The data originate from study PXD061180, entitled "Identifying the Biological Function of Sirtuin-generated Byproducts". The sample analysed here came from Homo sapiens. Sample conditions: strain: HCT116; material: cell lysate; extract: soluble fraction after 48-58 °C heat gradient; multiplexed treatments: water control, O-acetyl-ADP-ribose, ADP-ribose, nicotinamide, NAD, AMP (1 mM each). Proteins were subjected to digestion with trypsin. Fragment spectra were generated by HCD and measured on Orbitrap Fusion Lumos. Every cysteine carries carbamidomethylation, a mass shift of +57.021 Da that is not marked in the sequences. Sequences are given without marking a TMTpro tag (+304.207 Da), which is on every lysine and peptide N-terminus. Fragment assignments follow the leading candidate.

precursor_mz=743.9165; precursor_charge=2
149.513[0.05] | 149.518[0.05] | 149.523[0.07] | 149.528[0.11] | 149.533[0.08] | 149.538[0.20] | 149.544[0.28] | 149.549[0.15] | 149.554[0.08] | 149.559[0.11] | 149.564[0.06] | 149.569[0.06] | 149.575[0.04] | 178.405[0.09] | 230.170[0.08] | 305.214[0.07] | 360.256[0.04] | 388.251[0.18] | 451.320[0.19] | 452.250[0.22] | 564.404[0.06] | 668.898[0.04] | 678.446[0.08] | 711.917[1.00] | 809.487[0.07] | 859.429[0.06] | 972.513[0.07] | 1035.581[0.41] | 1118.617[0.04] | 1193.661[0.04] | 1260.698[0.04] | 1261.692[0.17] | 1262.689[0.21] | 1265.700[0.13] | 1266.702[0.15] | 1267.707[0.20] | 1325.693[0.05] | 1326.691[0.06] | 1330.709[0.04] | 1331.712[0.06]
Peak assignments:
prec-64^2+: 711.917
y6: 1035.581
b1: 452.250
y1: 451.320
y3: 678.446
y4: 809.487
b6-64: 972.513
whole tag: 305.214
y2: 564.404
b5-64: 859.429
Rank 1: M[+15.9949]PEMNIK, probability 0.99
Mods: oxidation on M1
Chemical formula: C52[13C]14H113N11[15N]4O18S2
Monoisotopic mass: 1485.8181 Da
Error: +0.3 ppm
Bond coverage: 5 of 6
Order not shown by the fragments: P2-E3